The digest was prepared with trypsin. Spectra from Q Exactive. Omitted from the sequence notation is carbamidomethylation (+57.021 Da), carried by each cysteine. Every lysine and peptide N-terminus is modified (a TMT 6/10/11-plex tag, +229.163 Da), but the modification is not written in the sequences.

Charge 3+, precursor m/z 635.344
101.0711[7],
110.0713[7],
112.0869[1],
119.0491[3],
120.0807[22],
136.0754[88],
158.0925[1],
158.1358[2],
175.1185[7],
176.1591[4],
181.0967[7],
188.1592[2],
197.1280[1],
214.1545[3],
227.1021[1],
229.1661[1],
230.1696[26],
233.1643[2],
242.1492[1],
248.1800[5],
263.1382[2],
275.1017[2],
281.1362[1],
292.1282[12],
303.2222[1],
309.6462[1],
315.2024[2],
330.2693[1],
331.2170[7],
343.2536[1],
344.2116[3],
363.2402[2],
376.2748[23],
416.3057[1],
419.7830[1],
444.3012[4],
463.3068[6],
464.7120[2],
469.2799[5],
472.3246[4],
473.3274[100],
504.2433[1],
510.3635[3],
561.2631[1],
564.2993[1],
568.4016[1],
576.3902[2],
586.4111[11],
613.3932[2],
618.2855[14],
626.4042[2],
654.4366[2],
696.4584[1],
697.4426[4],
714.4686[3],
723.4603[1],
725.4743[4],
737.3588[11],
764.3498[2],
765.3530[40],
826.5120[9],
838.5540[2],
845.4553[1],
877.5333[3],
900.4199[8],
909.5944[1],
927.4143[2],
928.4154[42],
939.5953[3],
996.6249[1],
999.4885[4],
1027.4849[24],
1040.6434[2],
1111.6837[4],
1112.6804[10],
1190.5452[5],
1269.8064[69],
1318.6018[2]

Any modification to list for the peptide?
The answer is no.

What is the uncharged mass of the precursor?
Neutral mass: 1903.010 Da; formula: (m/z − 1.00728) × 3.

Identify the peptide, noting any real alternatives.
NCGGFYVYQLPK
Certainty: firm
Lower-ranked matches: -

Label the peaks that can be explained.
101.0711 Q immonium, 120.0807 F immonium, 136.0754 Y immonium, 214.1545 int QL-CO, 230.1696 whole tag, 242.1492 int QL, 263.1382 int YV, 292.1282 int YQ, 344.2116 b1, 376.2748 y1, 473.3274 y2, 504.2433 b2, 561.2631 b3, 568.4016 y3-H2O, 586.4111 y3, 618.2855 b4, 696.4584 y4-H2O, 697.4426 y4-NH3, 714.4686 y4, 737.3588 a5, 765.3530 b5, 877.5333 y5, 900.4199 a6, 928.4154 b6, 999.4885 a7, 1027.4849 b7, 1190.5452 b8, 1318.6018 b9

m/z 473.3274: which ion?
Peak at m/z 473.3274, assigned y2: the last 2 residues (PK), charge 1+.

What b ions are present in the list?
b1, b2, b3, b4, b5, b6, b7, b8 and b9.